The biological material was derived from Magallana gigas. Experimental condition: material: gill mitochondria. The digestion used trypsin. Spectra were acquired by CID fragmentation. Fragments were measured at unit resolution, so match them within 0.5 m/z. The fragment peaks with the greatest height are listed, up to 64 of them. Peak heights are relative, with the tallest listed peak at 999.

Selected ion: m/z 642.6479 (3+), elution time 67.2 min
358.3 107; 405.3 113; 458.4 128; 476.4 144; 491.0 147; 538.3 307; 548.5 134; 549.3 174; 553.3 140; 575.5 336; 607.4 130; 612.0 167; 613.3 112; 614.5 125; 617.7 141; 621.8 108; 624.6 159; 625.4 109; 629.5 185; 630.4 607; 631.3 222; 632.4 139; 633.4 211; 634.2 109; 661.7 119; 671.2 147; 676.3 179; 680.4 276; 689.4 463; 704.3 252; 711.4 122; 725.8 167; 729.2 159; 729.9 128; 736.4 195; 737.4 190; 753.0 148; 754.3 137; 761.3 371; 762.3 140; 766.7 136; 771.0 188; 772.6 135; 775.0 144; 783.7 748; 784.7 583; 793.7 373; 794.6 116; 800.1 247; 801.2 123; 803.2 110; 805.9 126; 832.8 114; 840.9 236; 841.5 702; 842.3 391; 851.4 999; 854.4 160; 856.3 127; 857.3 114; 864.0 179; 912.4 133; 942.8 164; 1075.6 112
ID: SNALYNLNNAFEVAEEK
Match confidence: near certain
Not ruled out: none
PTMs: none; Monoisotopic mass: 1924.9167 Da; Precursor error: +2.7 ppm; Share of listed intensity explained: 29%; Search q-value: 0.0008
Fragment annotation: y3 = 405.3, y4 = 476.4, b10 2+ = 538.3, b5 = 549.3, y5 = 575.5, b11 2+ = 612.0, b12 2+ = 676.3, y12 2+ = 689.4, y6 = 704.3, b13 2+ = 725.8, b14 2+ = 761.3, y13 2+ = 771.0, y7 = 851.4, b10 = 1075.6